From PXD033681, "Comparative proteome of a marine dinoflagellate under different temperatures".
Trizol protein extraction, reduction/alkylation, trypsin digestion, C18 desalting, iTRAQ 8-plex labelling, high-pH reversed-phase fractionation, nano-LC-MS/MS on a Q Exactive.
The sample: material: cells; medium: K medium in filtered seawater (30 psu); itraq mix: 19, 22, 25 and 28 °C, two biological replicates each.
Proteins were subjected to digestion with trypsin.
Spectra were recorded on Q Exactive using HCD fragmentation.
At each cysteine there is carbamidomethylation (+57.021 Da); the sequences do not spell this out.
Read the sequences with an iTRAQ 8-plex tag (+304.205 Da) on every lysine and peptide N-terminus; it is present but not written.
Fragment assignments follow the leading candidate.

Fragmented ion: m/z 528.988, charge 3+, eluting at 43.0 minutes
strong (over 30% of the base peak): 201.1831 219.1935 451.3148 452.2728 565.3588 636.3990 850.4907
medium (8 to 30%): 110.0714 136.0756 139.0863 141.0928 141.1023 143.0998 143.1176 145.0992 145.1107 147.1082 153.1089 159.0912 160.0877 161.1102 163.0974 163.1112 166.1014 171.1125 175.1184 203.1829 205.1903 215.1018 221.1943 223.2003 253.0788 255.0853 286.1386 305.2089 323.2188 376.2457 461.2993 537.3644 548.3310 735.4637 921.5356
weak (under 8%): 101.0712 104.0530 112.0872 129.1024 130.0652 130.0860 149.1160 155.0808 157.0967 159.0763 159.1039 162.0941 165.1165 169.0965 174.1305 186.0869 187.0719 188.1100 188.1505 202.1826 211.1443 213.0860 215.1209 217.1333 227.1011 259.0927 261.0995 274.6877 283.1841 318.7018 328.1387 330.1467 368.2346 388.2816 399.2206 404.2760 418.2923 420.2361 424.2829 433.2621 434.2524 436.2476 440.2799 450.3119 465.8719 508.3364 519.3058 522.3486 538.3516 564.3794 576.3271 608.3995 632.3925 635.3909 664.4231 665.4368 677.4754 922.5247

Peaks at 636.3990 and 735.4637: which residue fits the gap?
gap=99.0647; residue=valine (V); residue mass=99.0684

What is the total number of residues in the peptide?
Residues: 9.

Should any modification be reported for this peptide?
No reportable modification.

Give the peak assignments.
451.3148 y1 +K; 283.1841 y2++ +N; 664.4231 y3 +V; 368.2346 y4++ +A; 452.2728 b1 +F; 565.3588 b2 +L; 636.3990 b3 +A; 735.4637 b4 +V; 850.4907 b5 +D; 921.5356 b6 +A; 548.3310 y2-NH3; 424.2829 a1; 537.3644 a2; 608.3995 a3; 286.1386 internal-AVD; 399.2206 internal-LAVD; 305.2089 intact tag

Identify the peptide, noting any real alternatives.
FLAVDAVNK
Confidence in the match: very strong, 99%
Close rivals: none close

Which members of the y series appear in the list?
y1, y2, y3 and y4.

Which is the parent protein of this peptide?
transketolase (PCOR1329_LOCUS53474, A0ABN9V0J0, Prorocentrum cordatum), residues 116 to 124; the same sequence is also encoded elsewhere (other genes: 3).